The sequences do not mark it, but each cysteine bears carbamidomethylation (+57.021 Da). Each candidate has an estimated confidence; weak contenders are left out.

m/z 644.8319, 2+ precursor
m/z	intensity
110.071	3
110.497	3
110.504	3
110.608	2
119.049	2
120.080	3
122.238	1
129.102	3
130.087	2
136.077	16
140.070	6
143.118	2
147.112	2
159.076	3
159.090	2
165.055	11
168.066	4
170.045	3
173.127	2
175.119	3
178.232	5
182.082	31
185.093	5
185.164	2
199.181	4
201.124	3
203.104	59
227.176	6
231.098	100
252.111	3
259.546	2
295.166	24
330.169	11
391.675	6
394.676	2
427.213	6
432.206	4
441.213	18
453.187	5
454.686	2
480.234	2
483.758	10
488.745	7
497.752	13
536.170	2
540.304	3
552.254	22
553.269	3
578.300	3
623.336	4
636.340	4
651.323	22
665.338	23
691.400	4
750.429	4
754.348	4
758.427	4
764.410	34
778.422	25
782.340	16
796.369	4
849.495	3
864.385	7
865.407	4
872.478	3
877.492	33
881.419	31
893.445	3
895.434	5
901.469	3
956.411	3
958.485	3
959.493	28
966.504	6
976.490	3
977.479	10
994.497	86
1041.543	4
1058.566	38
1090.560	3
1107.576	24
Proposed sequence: TEVSNNHVLIY
Reliability: confident, 99%
Modifications: none | Mass error: +2.6 ppm | Matched intensity: 65% | Precursor neutral mass: 1287.649 Da | Stretches of unproven order: T1-E2, N6-H7
Fragment annotation: 110.071 imm. H | 136.077 imm. Y | 182.082 y1+ | 199.181 internal-LI-CO | 203.104 a2+ | 227.176 internal-LI | 231.098 b2+ | 252.111 internal-NH | 295.166 y2+ | 330.169 b3+ | 391.675 b7++ | 432.206 b8-H2O++ | 441.213 b8++ | 453.187 internal-SNNH | 488.745 b9-H2O++ | 497.752 b9++ | 754.348 a7+ | 758.427 y6+ | 782.340 b7+ | 864.385 b8-NH3+ | 872.478 y7+ | 881.419 b8+ | 959.493 y8+ | 966.504 a9+ | 976.490 b9-H2O+ | 977.479 b9-NH3+ | 994.497 b9+ | 1041.543 y9-NH3+ | 1058.566 y9+ | 1090.560 b10-NH3+ | 1107.576 b10+

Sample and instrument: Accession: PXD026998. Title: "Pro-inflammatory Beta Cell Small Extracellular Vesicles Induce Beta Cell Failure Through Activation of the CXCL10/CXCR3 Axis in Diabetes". The material is from Mus musculus. Conditions of this sample: strain: MIN6; material: small extracellular vesicles from beta cells; treatment: pro-inflammatory cytokines. Protease used: trypsin. The instrument was Orbitrap Fusion Lumos, and the fragmentation method was HCD.